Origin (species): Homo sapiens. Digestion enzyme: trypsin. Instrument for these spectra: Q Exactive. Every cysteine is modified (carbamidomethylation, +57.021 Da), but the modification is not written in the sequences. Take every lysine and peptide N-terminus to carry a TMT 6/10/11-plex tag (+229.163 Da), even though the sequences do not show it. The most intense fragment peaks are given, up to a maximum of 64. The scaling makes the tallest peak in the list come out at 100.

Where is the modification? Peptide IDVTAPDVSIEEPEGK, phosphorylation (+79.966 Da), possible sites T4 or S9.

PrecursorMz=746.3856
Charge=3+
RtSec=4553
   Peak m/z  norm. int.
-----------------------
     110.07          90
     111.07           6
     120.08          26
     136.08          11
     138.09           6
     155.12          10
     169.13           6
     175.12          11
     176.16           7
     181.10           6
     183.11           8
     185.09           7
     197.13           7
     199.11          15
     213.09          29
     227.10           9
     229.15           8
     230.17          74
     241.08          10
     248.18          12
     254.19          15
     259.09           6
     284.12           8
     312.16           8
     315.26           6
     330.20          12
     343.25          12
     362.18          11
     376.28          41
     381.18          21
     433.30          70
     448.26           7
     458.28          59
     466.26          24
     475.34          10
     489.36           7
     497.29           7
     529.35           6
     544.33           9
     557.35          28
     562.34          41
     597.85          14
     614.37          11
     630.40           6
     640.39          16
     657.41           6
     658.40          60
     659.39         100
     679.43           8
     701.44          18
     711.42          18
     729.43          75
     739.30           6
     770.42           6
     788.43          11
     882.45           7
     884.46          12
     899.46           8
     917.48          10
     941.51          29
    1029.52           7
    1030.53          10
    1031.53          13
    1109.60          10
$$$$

With the modification at S9, the peptide reads IDVTAPDVS[+79.9663]IEEPEGK. It is S9, and not T4, that fits b4 at 658.40, b5 at 729.43 and b7 at 941.51.

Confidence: very strong
Peaks accounted for: y1 (376.28), y2 (433.30), y3 (562.34), y4 (659.39), y4 2+ (330.20), y5 (788.43), y6 (917.48), b1 (343.25), b2 (458.28), b3 (557.35), b4 (658.40), b5 (729.43), b7 (941.51), y3-H2O (544.33), y5-H2O (770.42), y6-H2O (899.46), b4-H2O (640.39), b5-H2O (711.42), b9-H3PO4 (1109.60), a1 (315.26), a3 (529.35), a4 (630.40), a5 (701.44), PD-CO internal (185.09), EP-CO internal (199.11), PD internal (213.09), EP internal (227.10), EE-H2O internal (241.08), EE internal (259.09), APD internal (284.12), PDV internal (312.16), whole tag (230.17)